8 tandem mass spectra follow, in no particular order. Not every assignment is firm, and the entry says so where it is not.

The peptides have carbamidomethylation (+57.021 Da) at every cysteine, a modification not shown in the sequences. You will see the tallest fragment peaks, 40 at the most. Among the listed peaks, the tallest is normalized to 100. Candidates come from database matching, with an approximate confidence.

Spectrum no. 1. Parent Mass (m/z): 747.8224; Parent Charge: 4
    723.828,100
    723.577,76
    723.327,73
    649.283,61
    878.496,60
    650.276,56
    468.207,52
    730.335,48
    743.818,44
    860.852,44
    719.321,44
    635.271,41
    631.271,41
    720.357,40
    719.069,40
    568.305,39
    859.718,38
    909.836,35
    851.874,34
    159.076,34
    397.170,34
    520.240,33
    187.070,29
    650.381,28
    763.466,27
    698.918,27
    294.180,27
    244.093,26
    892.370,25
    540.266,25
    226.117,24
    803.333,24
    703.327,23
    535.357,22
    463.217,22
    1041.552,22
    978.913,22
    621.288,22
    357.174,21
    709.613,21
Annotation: none made
Best candidate: no confident match

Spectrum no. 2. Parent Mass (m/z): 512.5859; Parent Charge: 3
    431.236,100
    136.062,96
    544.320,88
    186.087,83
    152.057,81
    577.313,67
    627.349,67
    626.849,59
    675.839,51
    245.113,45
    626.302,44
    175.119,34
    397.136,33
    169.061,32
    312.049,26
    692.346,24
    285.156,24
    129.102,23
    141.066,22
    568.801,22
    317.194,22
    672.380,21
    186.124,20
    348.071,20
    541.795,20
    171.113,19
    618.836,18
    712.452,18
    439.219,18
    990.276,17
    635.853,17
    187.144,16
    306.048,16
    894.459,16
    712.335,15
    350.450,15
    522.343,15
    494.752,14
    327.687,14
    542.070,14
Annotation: 169.061 is b2-NH3+ | 171.113 is internal VA | 175.119 is y1+ | 186.087 is b2+ | 285.156 is b3+ | 317.194 is y3+ | 431.236 is y4+ | 541.795 is y10-H3PO4++ | 544.320 is y5+ | 577.313 is y11-H3PO4++ | 626.302 is y11++ | 626.849 is y12-H3PO4++ | 627.349 is y12-H3PO4++ iso1 | 672.380 is y6+ | 675.839 is y12++ | 894.459 is b9-H3PO4+
Best candidate: ANVARS[+79.9663]QGQINAAR, almost certain

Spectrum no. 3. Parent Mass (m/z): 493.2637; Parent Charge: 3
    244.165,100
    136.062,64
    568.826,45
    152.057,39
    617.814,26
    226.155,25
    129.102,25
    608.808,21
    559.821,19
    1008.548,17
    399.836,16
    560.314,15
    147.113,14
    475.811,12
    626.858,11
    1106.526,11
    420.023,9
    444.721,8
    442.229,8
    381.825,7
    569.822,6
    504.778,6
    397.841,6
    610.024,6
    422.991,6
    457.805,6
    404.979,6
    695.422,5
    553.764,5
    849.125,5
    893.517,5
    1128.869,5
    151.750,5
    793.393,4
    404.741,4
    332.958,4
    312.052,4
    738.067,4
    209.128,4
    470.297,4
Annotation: 129.102 is y1-H2O+ | 147.113 is y1+ | 209.128 is b2-NH3+ | 226.155 is b2+ | 244.165 is y2+ | 442.229 is b4+ | 568.826 is b10-H3PO4++ | 608.808 is b10-H2O++ | 617.814 is b10++ | 893.517 is b8-H3PO4+
Best candidate: KPTDIRS[+79.9663]LKDPK, more likely than not; KPT[+79.9663]DIRSLKDPK, less likely
Too few site-determining ions to place the modification firmly.

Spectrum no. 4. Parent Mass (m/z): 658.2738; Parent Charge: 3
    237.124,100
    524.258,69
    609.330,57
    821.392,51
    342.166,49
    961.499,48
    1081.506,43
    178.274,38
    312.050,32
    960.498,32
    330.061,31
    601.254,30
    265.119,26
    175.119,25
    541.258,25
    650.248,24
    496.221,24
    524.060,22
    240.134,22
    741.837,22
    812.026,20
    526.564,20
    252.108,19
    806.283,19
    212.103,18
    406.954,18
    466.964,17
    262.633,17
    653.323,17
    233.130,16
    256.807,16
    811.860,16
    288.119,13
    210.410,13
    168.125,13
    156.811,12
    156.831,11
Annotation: none made
Best candidate: unknown

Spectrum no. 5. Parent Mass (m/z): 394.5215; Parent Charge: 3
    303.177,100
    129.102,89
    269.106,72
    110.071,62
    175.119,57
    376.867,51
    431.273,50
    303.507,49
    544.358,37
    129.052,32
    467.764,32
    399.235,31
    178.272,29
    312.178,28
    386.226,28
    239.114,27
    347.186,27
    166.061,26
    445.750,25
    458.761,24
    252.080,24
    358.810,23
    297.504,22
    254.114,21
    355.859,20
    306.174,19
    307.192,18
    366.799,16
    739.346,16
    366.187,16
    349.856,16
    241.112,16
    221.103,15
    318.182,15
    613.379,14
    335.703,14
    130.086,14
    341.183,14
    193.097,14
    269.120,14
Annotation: 110.071 is imm H | 175.119 is y1+ | 241.112 is a2+ | 269.106 is b2+ | 303.177 is y2+ | 307.192 is y5-H3PO4++ | 431.273 is y3+ | 544.358 is y4+ | 613.379 is y5-H3PO4+
Best candidate: MHTTS[+79.9663]LKQR, highly likely

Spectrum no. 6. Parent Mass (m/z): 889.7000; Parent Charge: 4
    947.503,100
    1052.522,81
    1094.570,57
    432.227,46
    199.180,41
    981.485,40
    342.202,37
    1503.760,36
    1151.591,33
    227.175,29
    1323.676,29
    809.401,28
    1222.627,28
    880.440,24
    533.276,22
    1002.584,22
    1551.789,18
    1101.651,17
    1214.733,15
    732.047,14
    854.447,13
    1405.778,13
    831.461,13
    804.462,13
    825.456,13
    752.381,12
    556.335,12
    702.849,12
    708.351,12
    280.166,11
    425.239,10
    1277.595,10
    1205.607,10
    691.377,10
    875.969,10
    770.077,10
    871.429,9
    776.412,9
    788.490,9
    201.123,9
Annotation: none made
Best candidate: none found

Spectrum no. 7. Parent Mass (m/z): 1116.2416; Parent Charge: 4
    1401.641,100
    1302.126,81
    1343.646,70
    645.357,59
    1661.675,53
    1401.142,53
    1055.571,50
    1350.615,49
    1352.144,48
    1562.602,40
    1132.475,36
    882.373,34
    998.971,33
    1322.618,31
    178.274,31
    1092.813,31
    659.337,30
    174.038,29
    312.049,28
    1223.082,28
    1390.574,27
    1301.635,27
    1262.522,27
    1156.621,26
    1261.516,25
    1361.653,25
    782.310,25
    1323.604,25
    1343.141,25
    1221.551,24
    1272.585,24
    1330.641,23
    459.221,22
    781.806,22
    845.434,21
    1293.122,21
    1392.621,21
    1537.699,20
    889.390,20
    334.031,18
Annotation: none made
Best candidate: unidentified

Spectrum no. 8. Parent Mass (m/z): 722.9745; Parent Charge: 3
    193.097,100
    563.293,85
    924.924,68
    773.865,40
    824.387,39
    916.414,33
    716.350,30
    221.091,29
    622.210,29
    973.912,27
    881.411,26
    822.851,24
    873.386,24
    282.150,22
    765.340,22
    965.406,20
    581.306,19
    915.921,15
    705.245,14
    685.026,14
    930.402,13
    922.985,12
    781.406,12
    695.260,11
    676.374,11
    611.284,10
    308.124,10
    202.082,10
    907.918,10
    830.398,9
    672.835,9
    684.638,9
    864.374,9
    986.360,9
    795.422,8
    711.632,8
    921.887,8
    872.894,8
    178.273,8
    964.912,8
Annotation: 193.097 is a2+ | 202.082 is internal SN | 221.091 is b2+ | 282.150 is y5++ | 308.124 is b3+ | 563.293 is y5+ | 581.306 is y10++ | 672.835 is y12-H3PO4++ | 676.374 is y6+ | 716.350 is y13-H3PO4++ | 765.340 is y13++ | 773.865 is y14-H3PO4++ | 822.851 is y14++ | 824.387 is y15-H3PO4++ | 864.374 is y15-H2O++ | 873.386 is y15++ | 881.411 is y16-H3PO4++ | 921.887 is y16-NH3++ | 924.924 is y17-H3PO4++ | 930.402 is y16++ | 964.912 is y17-H2O++ | 965.406 is y17-NH3++ | 973.912 is y17++
Best candidate: GYSNTDSNS[+79.9663]DRDVIPGSFR, highly likely; GYSNTDS[+79.9663]NSDRDVIPGSFR, less likely
Too few site-determining ions to place the modification firmly.

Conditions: Species in the dataset: Saccharomyces cerevisiae and Homo sapiens. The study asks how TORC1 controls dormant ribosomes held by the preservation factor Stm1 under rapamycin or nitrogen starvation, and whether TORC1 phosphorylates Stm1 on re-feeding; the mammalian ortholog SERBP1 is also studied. MS used: Orbitrap Fusion Lumos.